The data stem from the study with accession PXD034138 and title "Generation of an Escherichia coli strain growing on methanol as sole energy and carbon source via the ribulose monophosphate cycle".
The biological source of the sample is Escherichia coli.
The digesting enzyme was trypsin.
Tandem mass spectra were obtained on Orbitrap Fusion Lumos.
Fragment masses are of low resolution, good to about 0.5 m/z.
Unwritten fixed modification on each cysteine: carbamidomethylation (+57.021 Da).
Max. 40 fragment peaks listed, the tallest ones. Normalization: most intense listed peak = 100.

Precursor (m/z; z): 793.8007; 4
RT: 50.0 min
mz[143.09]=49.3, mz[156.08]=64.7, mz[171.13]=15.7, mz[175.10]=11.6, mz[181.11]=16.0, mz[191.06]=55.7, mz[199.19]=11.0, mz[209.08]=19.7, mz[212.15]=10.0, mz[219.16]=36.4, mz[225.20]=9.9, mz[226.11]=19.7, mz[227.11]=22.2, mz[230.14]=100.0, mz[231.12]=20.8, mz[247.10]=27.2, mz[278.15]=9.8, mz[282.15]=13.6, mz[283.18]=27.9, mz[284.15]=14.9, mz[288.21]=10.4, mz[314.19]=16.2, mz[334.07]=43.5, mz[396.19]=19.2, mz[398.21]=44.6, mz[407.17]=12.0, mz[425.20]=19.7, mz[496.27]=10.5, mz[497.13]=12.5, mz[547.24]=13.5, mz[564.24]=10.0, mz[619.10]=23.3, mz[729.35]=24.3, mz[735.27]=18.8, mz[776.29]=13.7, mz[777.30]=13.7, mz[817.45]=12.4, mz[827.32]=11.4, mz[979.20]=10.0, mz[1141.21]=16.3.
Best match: SMDMTQPEGEHSAHEGMEGMDM(+15.99)SHAESAH (prob. 35%); SMDMTQPEGEHSAHEGMEGM(+15.99)DMSHAESAH (prob. 25%); SMDMTQPEGEHSAHEGM(+15.99)EGMDMSHAESAH (prob. 20%); SMDM(+15.99)TQPEGEHSAHEGMEGMDMSHAESAH (prob. 10%)
Same sequence; the site is what is uncertain.
Protein: Cytochrome bo(3) ubiquinol oxidase subunit 2 (cyoA, P0ABJ1) | Observed mass: 3171.174 Da
Explained peaks, taking the likeliest candidate:
- y1, 156.08
- a2, 191.06
- y2-H2O, 209.08
- b2, 219.16
- y2, 227.11
- y3, 314.19
- b3, 334.07
- b7^2+, 396.19
- y4-H2O, 425.20
- y5-H2O, 496.27
- y23^3+, 827.32